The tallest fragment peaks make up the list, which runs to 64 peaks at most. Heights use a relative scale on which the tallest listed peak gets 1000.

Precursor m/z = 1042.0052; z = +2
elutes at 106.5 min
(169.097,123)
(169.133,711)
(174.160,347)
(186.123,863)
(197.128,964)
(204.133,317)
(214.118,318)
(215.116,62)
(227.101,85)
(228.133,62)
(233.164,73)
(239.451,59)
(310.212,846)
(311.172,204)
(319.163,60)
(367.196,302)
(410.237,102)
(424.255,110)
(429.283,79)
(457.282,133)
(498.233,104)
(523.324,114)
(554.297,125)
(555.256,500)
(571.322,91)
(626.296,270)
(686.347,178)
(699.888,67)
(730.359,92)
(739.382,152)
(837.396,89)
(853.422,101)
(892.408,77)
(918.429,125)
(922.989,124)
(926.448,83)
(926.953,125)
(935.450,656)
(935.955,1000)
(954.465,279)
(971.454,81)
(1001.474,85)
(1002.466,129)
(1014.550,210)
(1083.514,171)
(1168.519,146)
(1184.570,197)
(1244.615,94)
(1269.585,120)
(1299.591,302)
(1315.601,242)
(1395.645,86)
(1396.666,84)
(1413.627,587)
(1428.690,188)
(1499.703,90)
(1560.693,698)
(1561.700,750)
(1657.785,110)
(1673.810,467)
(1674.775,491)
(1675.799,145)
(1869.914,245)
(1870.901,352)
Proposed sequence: NVPVLFNDTETNLAGMYGK, 0.99
Calculated mass: 2082.0092 Da | Precursor error: -6.4 ppm | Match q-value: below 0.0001 | Taxon: Cricetulus griseus | Residues whose order the peaks leave open: N1-V2, G18-K19
Peak identities: {"internal VP-CO": 169.133, "a2": 186.123, "internal VP": 197.128, "y2": 204.133, "b2": 214.118, "internal NL": 228.133, "internal PVL": 310.212, "b3": 311.172, "y3": 367.196, "b4": 410.237, "internal PVLF": 457.282, "y4": 498.233, "b5": 523.324, "y5": 555.256, "internal PVLFN": 571.322, "y6": 626.296, "internal PVLFND": 686.347, "y7": 739.382, "y15++": 837.396, "y8": 853.422, "y17-H2O++": 926.448, "y17-NH3++": 926.953, "y17++": 935.450, "y17++ 13C": 935.955, "y9": 954.465, "y10": 1083.514, "y11": 1184.570, "y12": 1299.591, "y13-H2O": 1395.645, "y13": 1413.627, "y14": 1560.693, "y14 13C": 1561.700, "y15": 1673.810, "y17": 1869.914}

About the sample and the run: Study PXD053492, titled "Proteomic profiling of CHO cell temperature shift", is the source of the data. The sample was sourced from Cricetulus griseus. Sample conditions: strain: CHO-K1 (monoclonal antibody producing); material: cells; medium: SFM-II; treatment: temperature shift to 31 °C. Protease used: trypsin. Note that the data were acquired on Orbitrap Eclipse with HCD fragmentation.